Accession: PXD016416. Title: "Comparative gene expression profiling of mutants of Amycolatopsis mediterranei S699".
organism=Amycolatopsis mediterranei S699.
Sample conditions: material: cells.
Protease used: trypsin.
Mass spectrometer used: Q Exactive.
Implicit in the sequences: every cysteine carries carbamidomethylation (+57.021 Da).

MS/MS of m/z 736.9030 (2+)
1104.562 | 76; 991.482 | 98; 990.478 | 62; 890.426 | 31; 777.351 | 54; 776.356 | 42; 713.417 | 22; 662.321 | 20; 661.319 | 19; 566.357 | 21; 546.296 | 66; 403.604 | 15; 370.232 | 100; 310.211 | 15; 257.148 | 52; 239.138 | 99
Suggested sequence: (ac)-TLLLTLDDGSVQR (confidence 99%)
Molecular formula: C63H109N17O23
Precursor error: +2.2 ppm
Share of listed intensity explained: 58%
Taxon: Amycolatopsis mediterranei
Precursor neutral mass: 1471.791 Da
Labelled peaks:
b2-H2O 239.14
b2 257.15
b3 370.23
y5 546.30
b5-H2O 566.36
y6 661.32
y7 776.36
y9 990.48